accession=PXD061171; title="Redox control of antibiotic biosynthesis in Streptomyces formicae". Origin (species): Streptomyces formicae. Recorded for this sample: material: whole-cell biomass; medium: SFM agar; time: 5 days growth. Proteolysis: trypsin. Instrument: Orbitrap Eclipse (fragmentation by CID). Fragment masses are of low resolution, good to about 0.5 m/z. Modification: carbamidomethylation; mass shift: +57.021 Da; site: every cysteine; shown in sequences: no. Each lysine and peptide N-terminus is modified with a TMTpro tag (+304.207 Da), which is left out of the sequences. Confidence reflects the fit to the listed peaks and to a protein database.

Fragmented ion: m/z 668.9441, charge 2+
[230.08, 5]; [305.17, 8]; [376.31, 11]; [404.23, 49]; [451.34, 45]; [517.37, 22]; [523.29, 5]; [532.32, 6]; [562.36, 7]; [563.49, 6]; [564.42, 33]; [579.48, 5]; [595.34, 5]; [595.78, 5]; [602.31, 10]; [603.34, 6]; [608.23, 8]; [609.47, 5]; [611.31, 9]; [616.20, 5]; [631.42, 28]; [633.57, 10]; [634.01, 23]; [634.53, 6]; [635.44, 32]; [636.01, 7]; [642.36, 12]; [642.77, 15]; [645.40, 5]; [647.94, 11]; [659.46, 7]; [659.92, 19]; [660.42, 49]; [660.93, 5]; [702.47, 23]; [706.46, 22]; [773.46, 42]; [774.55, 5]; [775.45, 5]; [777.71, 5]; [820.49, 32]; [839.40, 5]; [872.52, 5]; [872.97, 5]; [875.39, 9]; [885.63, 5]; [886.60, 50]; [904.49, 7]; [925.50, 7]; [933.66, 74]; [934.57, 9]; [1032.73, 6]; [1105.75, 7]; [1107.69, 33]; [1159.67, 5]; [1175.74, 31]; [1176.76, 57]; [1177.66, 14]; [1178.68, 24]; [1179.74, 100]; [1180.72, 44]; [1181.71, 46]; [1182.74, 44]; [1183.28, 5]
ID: VLNAALK
Estimated confidence: almost certain
Modifications: only the fixed ones
Calculated monoisotopic mass: 1335.8735 Da
Precursor mass error: +0.1 ppm
Matched intensity: 43%
Cleavages seen: 6 of 6
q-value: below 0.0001
Source protein: RecD-like DNA helicase YrrC (KY5_1504, A0A291Q4J5)
Taxon: Streptomyces formicae
Neutral mass: 1335.874 Da
Order not shown by the fragments: none
Ions assigned: 376.31 a1, 404.23 b1, 451.34 y1, 517.37 b2, 564.42 y2, 631.42 b3, 635.44 y3, 660.42 prec-H2O++, 702.47 b4, 706.46 y4, 773.46 b5, 774.55 b5 isotope, 820.49 y5, 886.60 b6, 933.66 y6, 934.57 y6 isotope